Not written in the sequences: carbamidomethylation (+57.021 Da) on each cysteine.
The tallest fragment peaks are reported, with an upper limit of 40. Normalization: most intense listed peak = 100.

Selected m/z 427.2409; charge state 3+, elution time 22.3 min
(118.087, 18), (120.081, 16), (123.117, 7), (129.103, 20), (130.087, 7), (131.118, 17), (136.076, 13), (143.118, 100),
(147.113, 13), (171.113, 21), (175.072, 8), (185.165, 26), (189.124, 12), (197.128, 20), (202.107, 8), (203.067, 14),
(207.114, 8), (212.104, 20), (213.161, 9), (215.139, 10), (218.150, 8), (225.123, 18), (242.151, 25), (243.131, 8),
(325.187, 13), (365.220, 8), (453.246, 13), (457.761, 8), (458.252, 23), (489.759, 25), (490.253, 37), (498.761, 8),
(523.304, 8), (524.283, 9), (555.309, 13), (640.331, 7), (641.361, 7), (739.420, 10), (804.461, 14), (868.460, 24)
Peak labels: 147.113 y1, 218.150 y2, 365.220 y3, 739.420 y6, 868.460 y7, 498.761 y8++, 555.309 y9++, 171.113 b2, 458.252 b8++, 129.103 y1-H2O, 130.087 y1-NH3, 804.461 y7-CH4SO, 489.759 y8-H2O++, 490.253 y8-NH3++, 523.304 y9-CH4SO++, 143.118 a2, 242.151 int. LQ, 120.081 Imm-F
Plausible peptides:
1. GLLQEVM[Oxidation]KFAK (99%)
Molecular formula: C58H98N14O16S; Error: +0.2 ppm; Matched intensity: 58%; Organism: Homo sapiens; Stretches of unproven order: G1-L2, V6-K8

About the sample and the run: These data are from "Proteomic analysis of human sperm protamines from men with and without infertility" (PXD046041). The specimen is from Homo sapiens. Proteins were subjected to digestion with trypsin. Analysis was carried out on Orbitrap Fusion Lumos.